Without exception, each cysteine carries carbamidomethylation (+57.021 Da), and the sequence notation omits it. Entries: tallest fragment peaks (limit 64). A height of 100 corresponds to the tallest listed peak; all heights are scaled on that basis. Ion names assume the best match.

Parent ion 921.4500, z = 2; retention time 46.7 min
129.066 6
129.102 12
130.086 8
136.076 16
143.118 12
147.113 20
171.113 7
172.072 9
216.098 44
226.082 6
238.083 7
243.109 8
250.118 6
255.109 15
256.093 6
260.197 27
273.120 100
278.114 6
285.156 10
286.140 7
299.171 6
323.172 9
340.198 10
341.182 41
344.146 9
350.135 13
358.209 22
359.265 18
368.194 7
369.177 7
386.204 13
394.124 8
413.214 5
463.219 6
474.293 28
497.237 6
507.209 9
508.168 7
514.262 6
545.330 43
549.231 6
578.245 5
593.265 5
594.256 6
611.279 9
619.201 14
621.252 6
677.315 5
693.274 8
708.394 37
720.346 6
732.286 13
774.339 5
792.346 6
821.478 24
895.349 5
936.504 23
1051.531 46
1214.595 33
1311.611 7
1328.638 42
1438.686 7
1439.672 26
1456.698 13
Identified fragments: y1 (147.113); y2 (260.197); y3 (359.265); y4 (474.293); y5 (545.330); y6 (708.394); y7 (821.478); y8 (936.504); y9 (1051.531); y10 (1214.595); y11 (1328.638); y12 (1456.698); b2 (216.098); b3 (273.120); b4 (386.204); b5 (514.262); y1-H2O (129.102); y1-NH3 (130.086); y11-NH3 (1311.611); y12-H2O (1438.686); y12-NH3 (1439.672); y12-NH3++ (720.346); b3-H2O (255.109); b3-NH3 (256.093); b4-H2O (368.194); b4-NH3 (369.177); b5-NH3 (497.237); b6-NH3 (611.279); b7-NH3 (774.339); a4 (358.209); int(GL-CO) (143.118); int(GL) (171.113); int(NG) (172.072); int(QN) (243.109); int(NY-CO) (250.118); int(NY) (278.114); int(NGL) (285.156); int(ADV) (286.140); int(GLQ) (299.171); int(DDL) (344.146); int(YAD) (350.135); int(YDD) (394.124); int(NGLQ) (413.214); int(DLYA) (463.219); int(YDDL) (507.209); int(NYDD) (508.168); Y immonium (136.076)
Peptide call: TNGLQNYDDLYADVLK
ID confidence: 99%
Chemical formula: C81H124N20O29
Theoretical neutral mass: 1840.8843 Da
Backbone bonds with an ion: 14 of 15
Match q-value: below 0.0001
Stretches of unproven order: T1-N2

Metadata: Organism of origin: Prevotella intermedia ATCC 25611 = DSM 20706. The sample: strain: ATCC 25611. Digested with trypsin. Run on Orbitrap Fusion Lumos.